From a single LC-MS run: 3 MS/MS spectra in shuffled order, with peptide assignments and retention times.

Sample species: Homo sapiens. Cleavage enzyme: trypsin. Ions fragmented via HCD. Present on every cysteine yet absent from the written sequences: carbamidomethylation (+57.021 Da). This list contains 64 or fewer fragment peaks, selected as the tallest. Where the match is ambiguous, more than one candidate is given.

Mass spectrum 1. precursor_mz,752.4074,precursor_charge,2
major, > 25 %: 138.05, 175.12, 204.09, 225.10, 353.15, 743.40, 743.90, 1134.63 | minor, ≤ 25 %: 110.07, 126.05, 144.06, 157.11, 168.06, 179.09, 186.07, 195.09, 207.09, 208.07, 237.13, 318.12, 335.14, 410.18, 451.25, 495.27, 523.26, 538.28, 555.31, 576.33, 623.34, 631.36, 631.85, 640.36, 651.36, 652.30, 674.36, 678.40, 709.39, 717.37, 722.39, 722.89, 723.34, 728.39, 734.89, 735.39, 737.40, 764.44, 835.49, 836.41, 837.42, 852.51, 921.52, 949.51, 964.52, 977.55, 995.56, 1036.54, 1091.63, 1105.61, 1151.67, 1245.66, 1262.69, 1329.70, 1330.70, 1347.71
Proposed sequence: SHQGLEALLSHRR (confidence 99%)
Marked peaks:
mz,ion
110.07,imm(H)
157.11,y1-H2O
175.12,y1
207.09,b2-H2O
225.10,b2
335.14,b3-H2O
353.15,b3
410.18,b4
451.25,y3-NH3
495.27,a5
523.26,b5
538.28,y4-NH3
555.31,y4
576.33,y10++
631.36,y11-H2O++
631.85,y11-NH3++
640.36,y11++
651.36,y5-NH3
652.30,b6
723.34,b7
743.40,parent-H2O++
743.90,parent-NH3++
764.44,y6-NH3
835.49,y7-NH3
852.51,y7
949.51,b9
964.52,y8-NH3
1036.54,b10
1134.63,y10-NH3
1262.69,y11-NH3
1329.70,b12
1330.70,b12 M+1
tR = 33.8 min

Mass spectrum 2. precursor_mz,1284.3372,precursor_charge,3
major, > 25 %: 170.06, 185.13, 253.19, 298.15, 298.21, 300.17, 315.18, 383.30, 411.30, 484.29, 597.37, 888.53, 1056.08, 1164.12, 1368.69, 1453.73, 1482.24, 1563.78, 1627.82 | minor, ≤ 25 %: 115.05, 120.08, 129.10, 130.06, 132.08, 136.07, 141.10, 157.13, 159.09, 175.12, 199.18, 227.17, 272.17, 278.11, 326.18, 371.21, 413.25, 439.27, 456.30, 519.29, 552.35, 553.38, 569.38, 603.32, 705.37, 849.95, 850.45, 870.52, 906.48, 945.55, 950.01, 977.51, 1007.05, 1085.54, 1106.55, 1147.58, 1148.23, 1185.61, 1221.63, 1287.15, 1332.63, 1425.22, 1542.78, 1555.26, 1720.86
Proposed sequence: LAIIWKYGGIYMDTDVISIRPIPEENFLAAQASR (confidence 99%)
Marked peaks:
mz,ion
120.08,imm(F)
136.07,imm(Y)
157.13,a2
159.09,imm(W)
175.12,y1
185.13,b2
199.18,internal-II-CO
227.17,internal-II
272.17,internal-IW-CO
278.11,internal-YGG
298.21,b3
300.17,internal-IW
315.18,y3-H2O
383.30,a4
411.30,b4
413.25,internal-IIW
484.29,internal-AIIW
569.38,a5
597.37,b5
603.32,y6
849.95,y15++
850.45,y15++ M+1
870.52,b7-H2O
888.53,b7
906.48,y16++
945.55,b8
950.01,y17++
977.51,y9
1056.08,y19++
1106.55,y10
1164.12,y21++
1221.63,y22++
1287.15,y23++
1332.63,y12
1368.69,y24++
1425.22,y25++
1453.73,y26++
1482.24,y27++
1542.78,y14
1555.26,y28-NH3++
1563.78,y28++
1627.82,y29++
1720.86,y30++
tR = 57.8 min

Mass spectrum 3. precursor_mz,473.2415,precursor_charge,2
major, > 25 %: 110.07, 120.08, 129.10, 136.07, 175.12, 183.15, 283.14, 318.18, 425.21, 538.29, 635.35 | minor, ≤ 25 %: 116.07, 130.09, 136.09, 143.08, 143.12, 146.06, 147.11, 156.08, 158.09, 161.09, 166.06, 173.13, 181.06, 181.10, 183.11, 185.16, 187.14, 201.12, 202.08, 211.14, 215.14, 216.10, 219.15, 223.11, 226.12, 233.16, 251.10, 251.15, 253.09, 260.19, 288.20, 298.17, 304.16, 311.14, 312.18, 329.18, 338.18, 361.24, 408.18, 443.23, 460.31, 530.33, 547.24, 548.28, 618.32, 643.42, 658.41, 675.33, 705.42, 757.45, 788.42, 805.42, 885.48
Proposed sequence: FYPISYR (confidence 98%)
Marked peaks:
mz,ion
120.08,imm(F)
136.07,imm(Y)
158.09,y1-NH3
173.13,internal-IS-CO
175.12,y1
183.11,internal-IS-H2O
183.15,internal-PI-CO
201.12,internal-IS
211.14,internal-PI
223.11,internal-SY-CO
251.10,internal-SY
283.14,a2
298.17,internal-PIS
311.14,b2
318.18,y5++
338.18,y2
408.18,b3
425.21,y3
538.29,y4
618.32,y5-NH3
635.35,y5
tR = 39.0 min